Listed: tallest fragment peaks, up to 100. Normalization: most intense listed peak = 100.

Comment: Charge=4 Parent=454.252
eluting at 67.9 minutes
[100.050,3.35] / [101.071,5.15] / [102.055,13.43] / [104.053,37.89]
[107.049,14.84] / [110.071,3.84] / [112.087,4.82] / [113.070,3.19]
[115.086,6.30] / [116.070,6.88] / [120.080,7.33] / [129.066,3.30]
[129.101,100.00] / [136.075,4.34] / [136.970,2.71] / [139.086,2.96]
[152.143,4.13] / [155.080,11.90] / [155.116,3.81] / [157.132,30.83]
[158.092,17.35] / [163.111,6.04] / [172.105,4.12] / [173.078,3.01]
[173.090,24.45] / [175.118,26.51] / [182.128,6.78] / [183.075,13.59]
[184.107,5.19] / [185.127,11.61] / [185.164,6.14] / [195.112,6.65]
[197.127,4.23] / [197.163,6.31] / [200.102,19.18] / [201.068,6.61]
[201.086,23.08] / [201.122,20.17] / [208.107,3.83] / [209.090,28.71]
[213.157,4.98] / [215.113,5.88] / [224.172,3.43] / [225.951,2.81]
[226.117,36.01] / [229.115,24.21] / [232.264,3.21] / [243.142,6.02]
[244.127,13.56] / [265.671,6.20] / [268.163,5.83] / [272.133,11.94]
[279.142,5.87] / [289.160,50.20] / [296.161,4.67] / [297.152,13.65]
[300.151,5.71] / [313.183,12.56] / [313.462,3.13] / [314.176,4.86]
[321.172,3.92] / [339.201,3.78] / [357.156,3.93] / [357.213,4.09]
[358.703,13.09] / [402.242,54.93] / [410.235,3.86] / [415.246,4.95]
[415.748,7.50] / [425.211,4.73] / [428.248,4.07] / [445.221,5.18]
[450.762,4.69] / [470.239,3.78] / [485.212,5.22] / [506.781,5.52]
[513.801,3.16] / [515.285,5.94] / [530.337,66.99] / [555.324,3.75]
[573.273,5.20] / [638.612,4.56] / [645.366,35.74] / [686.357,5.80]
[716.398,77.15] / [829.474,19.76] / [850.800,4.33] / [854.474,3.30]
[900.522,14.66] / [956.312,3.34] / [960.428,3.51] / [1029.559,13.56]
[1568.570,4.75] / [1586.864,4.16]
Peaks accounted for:
mz,ion
101.071,Q immonium
102.055,E immonium
104.053,M immonium
112.087,R-NH3 immonium
157.132,int AI-CO
158.092,y1-NH3
172.105,int AQ-CO
173.090,int EA-CO
175.118,y1
183.075,int EA-H2O
185.127,int AI
185.164,int LV-CO
200.102,int AQ
201.086,int EA
201.122,int VE-CO
213.157,int LV
215.113,y2-NH3
229.115,int VE
243.142,int NK
244.127,int DK
265.671,y5 2+
272.133,y3-NH3
289.160,y3
300.151,int VEA
313.183,int AQL
314.176,y6-H2O 2+
357.156,b3-NH3
357.213,int DKL
358.703,y7 2+
402.242,y4
415.246,y8 2+
428.248,int IADK
445.221,b4
450.762,y9 2+
515.285,y10 2+
530.337,y5
573.273,b5
645.366,y6
686.357,b6
716.398,y7
829.474,y8
900.522,y9
1029.559,y10
Interpretation: MNKAQLVEAIADKLGGR
Confidence in the match: confident, 99%
Theoretical neutral mass: 1812.9880 Da
Explained intensity: 65%
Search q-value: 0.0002
Precursor neutral mass: 1812.979 Da

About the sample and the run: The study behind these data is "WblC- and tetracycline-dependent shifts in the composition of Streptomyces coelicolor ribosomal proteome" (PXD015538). The specimen is from Streptomyces coelicolor A3(2). Conditions of this sample: strain: A3(2); material: 70S ribosome fraction; genotype: wild type; treatment: untreated. Proteolysis: trypsin. Mass spectrometer: Q Exactive. Fragmentation method: HCD.